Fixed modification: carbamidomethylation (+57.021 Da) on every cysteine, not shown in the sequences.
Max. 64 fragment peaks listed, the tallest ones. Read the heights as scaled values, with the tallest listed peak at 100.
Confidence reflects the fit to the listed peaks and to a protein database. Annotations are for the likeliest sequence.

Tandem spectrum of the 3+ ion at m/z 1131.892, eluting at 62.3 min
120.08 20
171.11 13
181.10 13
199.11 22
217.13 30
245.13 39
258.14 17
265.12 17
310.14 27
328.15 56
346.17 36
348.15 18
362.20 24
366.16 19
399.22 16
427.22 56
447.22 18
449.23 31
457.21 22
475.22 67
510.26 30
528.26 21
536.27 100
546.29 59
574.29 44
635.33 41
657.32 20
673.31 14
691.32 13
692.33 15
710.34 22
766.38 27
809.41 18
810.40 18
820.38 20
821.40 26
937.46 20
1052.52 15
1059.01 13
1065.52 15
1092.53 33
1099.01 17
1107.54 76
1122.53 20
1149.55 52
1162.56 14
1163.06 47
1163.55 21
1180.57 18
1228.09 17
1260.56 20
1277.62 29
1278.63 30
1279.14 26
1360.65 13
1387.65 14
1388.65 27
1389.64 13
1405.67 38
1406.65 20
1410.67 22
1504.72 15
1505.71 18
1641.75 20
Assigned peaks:
- immonium F, 120.08
- int PT-CO, 171.11
- int PT-H2O, 181.10
- int PT, 199.11
- a2, 217.13
- b2, 245.13
- y2-NH3, 258.14
- int TY, 265.12
- int PTE-H2O, 310.14
- int PTE, 328.15
- b3, 346.17
- int TYT-H2O, 348.15
- y3, 362.20
- int TYT, 366.16
- int PTEV, 427.22
- a4, 447.22
- y4, 449.23
- b4-H2O, 457.21
- b4, 475.22
- int PTEVT, 528.26
- y5, 536.27
- a5, 546.29
- b5, 574.29
- y6, 635.33
- b6-H2O, 657.32
- int PTEVTY, 691.32
- y7, 766.38
- b7-H2O, 820.38
- y15(2+), 821.40
- b9, 1052.52
- y20(2+), 1059.01
- y10, 1092.53
- y21-NH3(2+), 1099.01
- y21(2+), 1107.54
- y11, 1149.55
- b10-H2O, 1162.56
- y22-NH3(2+), 1163.06
- b10-NH3, 1163.55
- b10, 1180.57
- y23(2+), 1228.09
- b11, 1277.62
- y24(2+), 1278.63
- y13-H2O, 1387.65
- y13-NH3, 1388.65
- y13, 1405.67
- y26(2+), 1410.67
- y14, 1504.72
- y14 M+1, 1505.71
ID: FPTEVTYTLQPSTTSVHVQQGPQTMVSSSQK - 99%
PTMs: none | Elemental formula: C147H233N39O51S | Calculated mass: 3392.6558 Da | Explained intensity: 83% | Bonds covered: 19 of 30 | Source protein: Heat shock factor protein 5 (HSF5, Q4G112) | Protein positions: 261-291 | Residues the ladder does not order: F1-P2, T6-Y7, S12-V16, P22-T24, S29-K31

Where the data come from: The sample was taken from Homo sapiens. Sample conditions: clinical group: histologically normal; time: adult; material: testis; extract: basic reversed-phase peptide fractionation; method: basic reversed-phase fractionation, LTQ Orbitrap Elite; fraction: 18. Protease for the digest: trypsin. The method of fragmentation was HCD.